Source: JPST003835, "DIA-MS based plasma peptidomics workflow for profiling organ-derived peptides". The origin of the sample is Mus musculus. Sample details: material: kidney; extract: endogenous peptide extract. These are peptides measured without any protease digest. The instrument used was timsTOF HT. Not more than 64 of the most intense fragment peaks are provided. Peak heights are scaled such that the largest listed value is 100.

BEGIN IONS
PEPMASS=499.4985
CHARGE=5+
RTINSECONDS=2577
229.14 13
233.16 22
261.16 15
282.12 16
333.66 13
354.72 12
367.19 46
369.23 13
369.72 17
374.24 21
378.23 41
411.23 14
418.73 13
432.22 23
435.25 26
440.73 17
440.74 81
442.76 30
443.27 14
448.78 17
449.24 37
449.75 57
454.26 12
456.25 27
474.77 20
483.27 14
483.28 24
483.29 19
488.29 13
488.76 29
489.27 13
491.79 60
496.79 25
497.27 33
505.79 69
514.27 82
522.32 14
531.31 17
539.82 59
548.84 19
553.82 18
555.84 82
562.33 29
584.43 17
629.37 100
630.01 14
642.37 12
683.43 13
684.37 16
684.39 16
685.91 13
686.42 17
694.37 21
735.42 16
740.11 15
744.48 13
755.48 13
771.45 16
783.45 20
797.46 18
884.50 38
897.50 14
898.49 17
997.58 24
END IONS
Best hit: DRAKVNVNLLIFLLNKKFYGK (secure, 99%)
Formula: C118H193N31O28
Precursor error: -2.8 ppm
Explained intensity: 49%
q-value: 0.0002
From protein: Ras GTPase-activating-like protein IQGAP1 (Iqgap1, Q9JKF1)
Position in protein: 1637-1657
Organism: Mus musculus
Precursor neutral mass: 2492.456 Da
Order taken from the database: D1-N6, N15-K16, Y19-K21
Peak identities:
internal IF: 261.16
y3: 367.19
internal LIF: 374.24
b8-NH3++: 440.74
y7++: 442.76
b8++: 449.24
b9-H2O++: 496.79
b9-NH3++: 497.27
b9++: 505.79
y4: 514.27
b10-NH3++: 553.82
y9++: 555.84
b10++: 562.33
y10++: 629.37
y5: 642.37
b6: 684.37
y11++: 685.91
y11++ M+1: 686.42
b7: 783.45
y7: 884.50
b8: 897.50
y8: 997.58